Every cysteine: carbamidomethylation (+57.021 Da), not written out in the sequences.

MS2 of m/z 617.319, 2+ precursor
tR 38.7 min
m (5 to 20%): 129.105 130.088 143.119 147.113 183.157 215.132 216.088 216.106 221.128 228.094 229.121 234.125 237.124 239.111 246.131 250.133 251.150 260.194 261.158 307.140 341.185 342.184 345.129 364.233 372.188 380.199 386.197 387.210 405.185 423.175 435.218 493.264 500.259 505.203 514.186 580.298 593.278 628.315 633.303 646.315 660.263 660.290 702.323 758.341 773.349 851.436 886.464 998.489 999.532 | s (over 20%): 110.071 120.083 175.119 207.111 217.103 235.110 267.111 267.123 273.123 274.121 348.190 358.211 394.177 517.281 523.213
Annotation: 207.111 is a2; 235.110 is b2; 120.083 is imm F; 394.177 is y3; 110.071 is imm H; 348.190 is b3; 523.213 is y4; 147.113 is y1; 130.088 is y1-NH3; 660.290 is y5; 307.140 is y2; 364.233 is internal-LIH; 505.203 is y4-H2O; 773.349 is y6; 435.218 is y7-NH3++; 999.532 is y8; 500.259 is y8++
Top candidate: SFLLIHESCK, probability 99%
Modifications: only the fixed ones
Calculated monoisotopic mass: 1232.6223 Da
Cleavages seen: 8 of 9
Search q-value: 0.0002
Protein match: Cytoplasmic dynein 2 heavy chain 1 (Dync2h1, Q45VK7)
Protein positions: 2853-2862

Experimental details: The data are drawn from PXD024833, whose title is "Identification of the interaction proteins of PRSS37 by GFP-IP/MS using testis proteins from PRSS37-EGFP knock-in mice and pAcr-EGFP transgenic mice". The sample under study is from Mus musculus. Sample conditions: material: testis; genotype: PRSS37-EGFP knock-in heterozygous; extract: anti-GFP immunoprecipitation. The digestion used trypsin. The data come from TripleTOF 5600.